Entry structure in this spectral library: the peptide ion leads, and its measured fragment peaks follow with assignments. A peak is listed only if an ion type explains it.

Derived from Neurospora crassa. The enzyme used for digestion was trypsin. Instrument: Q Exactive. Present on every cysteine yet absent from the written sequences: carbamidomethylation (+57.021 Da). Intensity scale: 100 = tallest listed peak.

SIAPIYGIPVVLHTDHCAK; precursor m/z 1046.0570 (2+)
110.072	6	imm(H)
136.076	8	imm(Y)
141.102	5	int(AP-CO)
169.097	12	int(AP)
169.134	6	int(PV-CO)
173.128	35	a2
183.149	91	int(PI-CO)
197.129	7	int(PV)
201.123	41	b2
211.144	55	int(PI)
221.091	5	int(YG)
254.150	6	b3-H2O
268.166	8	int(GIP)
272.160	15	b3
282.181	15	int(IAP)
296.196	11	int(PVV)
298.098	7	int(HC)
334.176	10	int(IYG)
351.202	9	b4-H2O
354.140	7	int(HTD)
369.213	15	b4
374.207	24	int(PIY)
378.180	12	y3
431.228	69	int(PIYG)
445.246	7	int(APIY)
467.225	5	int(LHTD)
482.296	5	b5
515.238	25	y4
544.313	19	int(PIYGI)
546.336	8	int(PVVLH)
630.265	9	y5
638.826	12	y11^2
674.383	4	a7
684.370	12	b7-H2O
702.381	7	b7
731.312	19	y6
850.363	7	y7-H2O
868.372	29	y7
981.457	20	y8
1080.525	12	y9
1258.637	16	y11-H2O
1276.644	100	y11
1446.754	12	y13
Est. probability: 0.99

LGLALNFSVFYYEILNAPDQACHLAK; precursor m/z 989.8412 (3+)
102.055	9	imm(E)
120.081	31	imm(F)
129.103	10	y1-H2O
136.076	100	imm(Y)
147.113	13	y1
157.133	13	int(LA-CO)
171.113	29	b2
185.128	16	int(LA)
218.150	15	y2
228.134	25	int(LN)
234.123	9	int(NF-CO)
242.150	45	int(GLA)
251.150	9	int(HL)
262.118	17	int(NF)
283.143	9	int(FY-CO)
284.196	50	b3
293.113	31	int(YE)
299.138	12	int(YY-CO)
299.172	14	int(ALN)
311.138	11	int(FY)
316.165	13	int(FSV-H2O)
327.133	9	int(YY)
327.238	30	a4
331.233	11	y3
334.176	10	int(FSV)
341.144	8	int(PDQ)
355.233	43	b4
406.196	8	int(YEI)
456.175	22	int(YYE)
468.291	18	y4
520.251	19	y9^2
565.334	18	b6-NH3
603.244	11	int(FYYE)
628.325	19	y5
699.360	17	y6
709.269	20	int(PDQACH)
810.402	10	y7-NH3
827.415	19	y7
942.441	10	y8
1039.497	96	y9
1062.584	9	b10
1110.532	30	y10
1207.548	12	y11-NH3
1224.579	41	y11
1337.651	23	y12
Est. probability: 0.99

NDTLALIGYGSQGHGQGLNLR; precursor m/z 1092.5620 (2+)
136.076	9	imm(Y)
175.119	14	y1
185.128	10	int(LA)
187.144	9	int(TL-CO)
215.139	15	int(TL)
230.077	49	b2
268.165	5	int(TLA-H2O)
286.176	19	int(TLA)
288.202	5	y2
298.213	8	int(LAL)
303.127	4	a3
312.156	9	int(DTL-H2O)
313.114	58	b3-H2O
330.164	5	int(DTL)
331.124	43	b3
399.260	4	int(TLAL)
401.202	14	int(DTLA)
402.245	11	y3
426.198	42	b4-H2O
444.209	25	b4
497.235	26	b5-H2O
498.220	24	b5-NH3
515.246	74	b5
572.351	22	y5
600.333	9	a6
610.319	15	b6-H2O
611.305	22	b6-NH3
612.316	5	y12^2
628.330	32	b6
700.406	12	y6
722.359	16	y14^2
757.430	33	y7
778.892	9	y15^2
835.431	4	y16^2
894.484	18	y8
951.509	31	y9
1206.582	4	y12-NH3
1223.619	54	y12
1426.661	12	y14-NH3
1443.707	100	y14
1556.792	33	y15
Est. probability: 0.99